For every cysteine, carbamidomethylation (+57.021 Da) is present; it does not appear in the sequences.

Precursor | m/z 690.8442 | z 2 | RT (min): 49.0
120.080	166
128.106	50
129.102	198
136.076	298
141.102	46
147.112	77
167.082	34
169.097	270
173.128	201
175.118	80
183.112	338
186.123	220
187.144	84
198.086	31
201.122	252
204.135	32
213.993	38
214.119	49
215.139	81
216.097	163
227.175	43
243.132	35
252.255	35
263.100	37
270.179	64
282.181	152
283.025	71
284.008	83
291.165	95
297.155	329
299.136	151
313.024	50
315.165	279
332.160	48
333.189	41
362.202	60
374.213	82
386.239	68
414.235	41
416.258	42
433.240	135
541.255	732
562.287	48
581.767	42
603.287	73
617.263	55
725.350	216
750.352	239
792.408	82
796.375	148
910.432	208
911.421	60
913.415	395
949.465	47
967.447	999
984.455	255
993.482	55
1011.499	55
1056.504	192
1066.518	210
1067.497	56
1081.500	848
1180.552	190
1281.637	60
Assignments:
  147.112 y1
  204.135 y2
  291.165 y3
  362.202 y4
  433.240 y5
  562.287 y6
  725.350 y7
  796.375 y8
  910.432 y9
  967.447 y10
  1066.518 y11
  1180.552 y12
  201.122 b2
  315.165 b3
  414.235 b4
  129.102 y1-H2O
  186.123 y2-H2O
  581.767 y12-H2O(2+)
  183.112 b2-H2O
  297.155 b3-H2O
  173.128 a2
  386.239 a4
  198.086 int TN-H2O
  214.119 int NV
  216.097 int TN
  136.076 immonium Y
Top hit: VTNVGNAYEAASGK
Match confidence: 0.99
Could also be: nothing close
Calculated monoisotopic mass: 1379.6681 Da; Precursor mass error: +4.2 ppm; From protein: Complement C1q-like protein 4 (C1QL4, Q86Z23); Position in protein: 132-145; Measured neutral mass: 1379.674 Da

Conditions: The sample derives from Homo sapiens. Peptides were fragmented with HCD.